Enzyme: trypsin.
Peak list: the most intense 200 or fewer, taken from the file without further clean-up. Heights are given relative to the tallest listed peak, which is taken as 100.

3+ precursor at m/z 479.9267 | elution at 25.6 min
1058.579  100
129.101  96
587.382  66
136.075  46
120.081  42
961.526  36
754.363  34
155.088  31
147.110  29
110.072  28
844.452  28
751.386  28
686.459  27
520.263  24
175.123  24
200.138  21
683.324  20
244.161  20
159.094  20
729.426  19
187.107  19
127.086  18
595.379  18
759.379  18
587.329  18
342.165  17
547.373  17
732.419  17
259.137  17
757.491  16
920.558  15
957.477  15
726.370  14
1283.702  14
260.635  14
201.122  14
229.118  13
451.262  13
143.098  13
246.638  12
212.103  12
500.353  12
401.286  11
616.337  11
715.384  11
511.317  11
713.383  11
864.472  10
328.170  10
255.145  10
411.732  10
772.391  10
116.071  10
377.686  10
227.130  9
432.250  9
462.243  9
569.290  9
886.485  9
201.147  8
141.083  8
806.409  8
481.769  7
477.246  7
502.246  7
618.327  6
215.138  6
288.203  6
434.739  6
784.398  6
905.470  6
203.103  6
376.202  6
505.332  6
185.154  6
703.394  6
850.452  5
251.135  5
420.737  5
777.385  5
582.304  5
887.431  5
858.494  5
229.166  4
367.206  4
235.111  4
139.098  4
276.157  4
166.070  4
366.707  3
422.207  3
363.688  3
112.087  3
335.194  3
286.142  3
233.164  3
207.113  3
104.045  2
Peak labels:
- immonium H, 110.072
- immonium R-17, 112.087
- a(2), 127.086
- immonium Y, 136.075
- int. GPG, 212.103
- y(2), 288.203
- y(5)^2+, 376.202
- y(3), 451.262
- b(6), 477.246
- y(5), 751.386
- b(9), 850.452
- y(6), 864.472
- y(7), 961.526
- y(8), 1058.579
- y(11), 1283.702
Peptide call: PGPGAPPIYHYIR
Assignment confidence: 98%
Modifications: none
Mass error: +1.3 ppm
Matched intensity: 23%
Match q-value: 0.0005
Order not fixed by the main ion series: P1-G2, P3-A5, I12-R13